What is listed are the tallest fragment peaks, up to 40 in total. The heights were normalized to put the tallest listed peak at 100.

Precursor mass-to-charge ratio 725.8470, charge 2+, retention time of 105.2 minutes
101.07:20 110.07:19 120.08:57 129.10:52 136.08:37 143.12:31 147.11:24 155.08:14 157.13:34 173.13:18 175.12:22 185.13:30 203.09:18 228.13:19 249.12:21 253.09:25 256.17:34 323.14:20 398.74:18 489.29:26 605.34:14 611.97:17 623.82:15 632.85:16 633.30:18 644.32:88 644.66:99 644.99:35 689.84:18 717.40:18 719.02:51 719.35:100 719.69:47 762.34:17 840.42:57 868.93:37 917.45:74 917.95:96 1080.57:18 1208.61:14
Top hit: C[Nethylmaleimide]KAEYEAELAAK - 60%
Observed mass: 1449.679 Da
Fragment matches: y1-H2O (129.10) | Imm-Y (136.08) | y1 (147.11)

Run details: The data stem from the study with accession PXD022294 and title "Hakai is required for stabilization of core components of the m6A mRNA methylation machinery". Species of origin: Drosophila melanogaster. Sample conditions: strain: S2R+; material: cells; genotype: control knockdown (lacZ dsRNA). Protease: trypsin. Precursors were fragmented using HCD; instrument: Q Exactive Plus.